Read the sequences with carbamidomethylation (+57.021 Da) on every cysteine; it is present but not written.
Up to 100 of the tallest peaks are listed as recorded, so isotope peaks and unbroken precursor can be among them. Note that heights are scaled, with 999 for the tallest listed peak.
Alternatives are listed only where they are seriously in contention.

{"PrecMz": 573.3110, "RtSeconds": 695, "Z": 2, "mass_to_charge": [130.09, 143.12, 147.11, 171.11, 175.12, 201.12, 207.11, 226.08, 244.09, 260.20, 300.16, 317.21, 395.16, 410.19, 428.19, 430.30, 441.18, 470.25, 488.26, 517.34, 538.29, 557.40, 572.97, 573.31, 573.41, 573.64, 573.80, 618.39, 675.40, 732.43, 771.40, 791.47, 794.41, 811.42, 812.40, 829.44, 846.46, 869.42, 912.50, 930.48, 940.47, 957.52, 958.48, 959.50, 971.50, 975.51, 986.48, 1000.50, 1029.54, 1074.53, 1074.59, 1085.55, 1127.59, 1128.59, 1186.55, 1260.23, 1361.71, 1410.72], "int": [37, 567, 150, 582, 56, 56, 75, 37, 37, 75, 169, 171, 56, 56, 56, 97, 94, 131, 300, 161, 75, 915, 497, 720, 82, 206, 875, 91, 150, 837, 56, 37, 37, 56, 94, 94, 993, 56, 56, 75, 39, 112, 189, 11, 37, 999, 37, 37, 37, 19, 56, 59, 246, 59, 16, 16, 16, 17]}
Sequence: AVENGGTSIGLK - 70%; else AVENGGTSIGIK - 25%
The I/L forms fit the peaks equally well.
Fragment ions (best match): 147.11 = y1 +K, 317.21 = y3 +GL, 430.30 = y4 +I, 517.34 = y5 +S, 618.39 = y6 +T, 675.40 = y7 +G, 732.43 = y8 +G, 846.46 = y9 +N, 975.51 = y10 +E, 488.26 = y10++, 1074.59 = y11 +V, 171.11 = b2 +AV, 300.16 = b3 +E, 130.09 = y1-NH3, 829.44 = y9-NH3, 957.52 = y10-H2O, 958.48 = y10-NH3, 143.12 = a2, 573.31 = precursor++, 201.12 = SI internal

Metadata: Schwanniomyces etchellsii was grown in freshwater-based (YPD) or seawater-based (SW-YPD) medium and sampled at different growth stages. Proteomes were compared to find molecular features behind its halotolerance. Sample details: organism: Schwanniomyces etchellsii; strain: CECT 11406; material: yeast cells. Digest: trypsin. Acquisition instrument: TripleTOF 6600+.